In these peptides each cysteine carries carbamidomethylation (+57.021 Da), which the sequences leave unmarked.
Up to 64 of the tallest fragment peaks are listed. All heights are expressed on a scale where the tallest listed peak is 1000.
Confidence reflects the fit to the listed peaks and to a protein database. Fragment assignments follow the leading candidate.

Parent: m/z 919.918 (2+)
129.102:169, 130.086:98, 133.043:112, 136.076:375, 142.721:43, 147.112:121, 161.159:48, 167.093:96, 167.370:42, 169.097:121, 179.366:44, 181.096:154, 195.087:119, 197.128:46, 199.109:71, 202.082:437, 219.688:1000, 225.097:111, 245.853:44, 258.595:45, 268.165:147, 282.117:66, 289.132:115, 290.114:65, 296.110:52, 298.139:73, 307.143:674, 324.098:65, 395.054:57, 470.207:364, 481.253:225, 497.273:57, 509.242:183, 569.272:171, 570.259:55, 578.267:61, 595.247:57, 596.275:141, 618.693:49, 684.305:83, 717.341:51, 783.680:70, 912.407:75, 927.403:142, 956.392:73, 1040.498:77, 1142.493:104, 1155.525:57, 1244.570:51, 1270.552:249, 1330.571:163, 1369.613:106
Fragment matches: [(147.11, "y1"), (307.14, "y2"), (470.21, "y3"), (569.27, "y4"), (684.31, "y5"), (912.41, "y7"), (1142.49, "y9"), (1330.57, "y11"), (202.08, "b2"), (509.24, "b5"), (596.28, "b6"), (927.40, "b9"), (1040.50, "b10"), (1155.53, "b11"), (578.27, "b11^2"), (1270.55, "b12"), (1369.61, "b13"), (129.10, "y1-H2O"), (130.09, "y1-NH3"), (289.13, "y2-H2O"), (290.11, "y2-NH3"), (298.14, "b3-NH3"), (481.25, "a5"), (167.09, "int(GH-CO)"), (195.09, "int(GH)"), (225.10, "int(HS)"), (282.12, "int(GHS)"), (324.10, "int(YC)"), (133.04, "C(cam) immonium"), (136.08, "Y immonium")]
Proposed peptides:
#1 SNIGHSTTELDDVYCK (0.99)
Monoisotopic mass: 1837.8152 Da
Intensity explained: 67%
Bond coverage: 11 of 15
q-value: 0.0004
Observed mass: 1837.821 Da
Termini: one end was not made by the enzyme
Order not fixed by the main ion series: S1-N2, I3-H5, T8-E9

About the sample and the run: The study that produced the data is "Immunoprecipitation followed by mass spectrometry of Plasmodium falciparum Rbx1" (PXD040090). Material from Plasmodium falciparum 3D7 was analysed. The sample: treatment: Myc-Trap immunoprecipitation; extract: anti-Myc immunoprecipitate eluate. Proteolysis: trypsin. MS instrument: Q Exactive HF | fragmentation: HCD.